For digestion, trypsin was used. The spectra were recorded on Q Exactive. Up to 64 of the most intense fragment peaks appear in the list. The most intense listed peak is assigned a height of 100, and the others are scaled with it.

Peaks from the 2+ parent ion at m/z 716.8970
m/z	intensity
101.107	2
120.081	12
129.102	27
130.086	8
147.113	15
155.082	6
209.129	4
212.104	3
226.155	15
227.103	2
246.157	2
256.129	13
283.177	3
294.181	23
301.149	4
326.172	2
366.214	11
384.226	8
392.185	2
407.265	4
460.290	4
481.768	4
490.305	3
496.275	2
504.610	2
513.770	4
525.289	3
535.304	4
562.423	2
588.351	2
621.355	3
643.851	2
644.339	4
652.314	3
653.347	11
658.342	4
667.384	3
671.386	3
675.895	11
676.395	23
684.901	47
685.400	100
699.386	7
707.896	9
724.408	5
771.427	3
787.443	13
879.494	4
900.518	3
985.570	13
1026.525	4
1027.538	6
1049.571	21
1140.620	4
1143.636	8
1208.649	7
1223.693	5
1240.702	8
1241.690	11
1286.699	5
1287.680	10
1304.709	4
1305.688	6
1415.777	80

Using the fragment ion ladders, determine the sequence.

A neutral mass of 1431.779 Da follows from the precursor at m/z 716.8970 with charge 2+.

y-ion series, C-terminus onward, starting at 19.018 (water plus a proton):
y1 147.113: +128.095 = K
y2 294.181: +147.068 = F
y3 407.265: +113.084 = L/I
y5 667.384: +260.119 = a gap that may be L/I + M(+15.99), or P + Y (this step gives no order)
y6 724.408: +57.024 = G
y ion 1049.571: +325.163 = a gap that this step does not resolve
y ion 1304.709: +255.138 = a gap that this step does not resolve
Delta (MH+ - last y): 128.08 = K

Here is the b series, read from the N-terminus and starting from a proton (1.007):
b2 226.155: +225.148 = a gap that may be K + P (this step gives no order)
b3 283.177: +57.022 = G
b4 384.226: +101.049 = T
b ion 879.494: +495.268 = a gap that this step does not resolve
b ion 1026.525: +147.031 = M(+15.99)
MH+ less water exceeds the last b ion by 388.25, corresponding to a gap that this step does not resolve

The complement of y 1304.709 lies 97.07 from b 226.155: P
The complement of y 667.384 lies 113.08 from b 879.494: L/I

What the steps support is KPGT<gap 325.163>GLM(ox)LFK; they leave the rest open. I and L are not distinguished.

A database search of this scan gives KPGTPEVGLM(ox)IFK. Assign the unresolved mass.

325.163: PEV, 325.164 by calculation
Total: 1431.780 Da calculated, 1431.779 Da from the precursor.

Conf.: almost certain
What each peak is: 147.113 -> y1 | 294.181 -> y2 | 407.265 -> y3 | 667.384 -> y5 | 724.408 -> y6 | 1049.571 -> y9 | 525.289 -> y9 2+ | 1304.709 -> y12 | 226.155 -> b2 | 283.177 -> b3 | 384.226 -> b4 | 879.494 -> b9 | 1026.525 -> b10 | 513.770 -> b10 2+ | 1286.699 -> b12 | 643.851 -> b12 2+ | 129.102 -> y1-H2O | 130.086 -> y1-NH3 | 490.305 -> y4-CH4SO | 985.570 -> y9-CH4SO | 1143.636 -> y11-CH4SO | 1240.702 -> y12-CH4SO | 1287.680 -> y12-NH3 | 644.339 -> y12-NH3 2+ | 209.129 -> b2-NH3 | 366.214 -> b4-H2O | 101.107 -> a1 | 684.901 -> precursor-CH4SO 2+ | 707.896 -> precursor-H2O 2+ | 256.129 -> PGT internal | 326.172 -> PEV internal | 496.275 -> PEVGL internal | 120.081 -> immonium F